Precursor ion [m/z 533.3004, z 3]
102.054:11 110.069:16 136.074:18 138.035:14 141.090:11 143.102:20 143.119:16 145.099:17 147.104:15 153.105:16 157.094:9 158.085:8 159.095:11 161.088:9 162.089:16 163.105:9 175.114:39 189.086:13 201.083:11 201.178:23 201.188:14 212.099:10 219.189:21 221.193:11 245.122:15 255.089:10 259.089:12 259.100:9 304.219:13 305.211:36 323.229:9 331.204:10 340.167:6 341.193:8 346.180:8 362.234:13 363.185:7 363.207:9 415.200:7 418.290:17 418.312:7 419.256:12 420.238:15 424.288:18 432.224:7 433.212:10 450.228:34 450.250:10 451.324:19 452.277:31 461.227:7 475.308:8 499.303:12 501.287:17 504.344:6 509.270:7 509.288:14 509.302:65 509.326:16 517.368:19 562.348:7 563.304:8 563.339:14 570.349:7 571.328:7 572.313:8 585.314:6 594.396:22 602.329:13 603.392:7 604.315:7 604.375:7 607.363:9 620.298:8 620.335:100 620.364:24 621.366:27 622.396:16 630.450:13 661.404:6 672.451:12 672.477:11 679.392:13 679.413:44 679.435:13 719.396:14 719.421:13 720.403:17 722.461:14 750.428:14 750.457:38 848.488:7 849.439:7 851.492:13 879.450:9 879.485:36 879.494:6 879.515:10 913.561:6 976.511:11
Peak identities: y6 (620.335), b2 (509.302), b4 (679.413), b5 (750.457), intact tag (305.211), b6 (879.485), y4 (450.228), b1 (452.277), a3 (594.396), a1 (424.288), b3 (622.396), y2-NH3 (245.122), y7 (719.396), a6 (851.492), y6-H2O (602.329), y10 (976.511), Imm-E (102.054), y4-NH3 (433.212), y5 (563.304), y4-H2O (432.224), b3-H2O (604.375), b4-H2O (661.404)
Possible peptides:
* [iTRAQ8plex]-FGLGAEVGISTSR (near certain, 99%)
Modifications: an iTRAQ 8-plex tag on the N-terminus; Elemental formula: C63[13C]7H116N19[15N]O22; Backbone bonds with an ion: 9 of 12; Order not fixed by the main ion series: S10-R13

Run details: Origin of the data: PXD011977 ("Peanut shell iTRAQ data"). The sample comes from Arachis hypogaea. Experimental condition: run type: fraction series; material: shell; extract: high-pH reversed-phase peptide fraction; itraq channels: mixed treatment conditions. For digestion, trypsin was used. Spectra from TripleTOF 5600.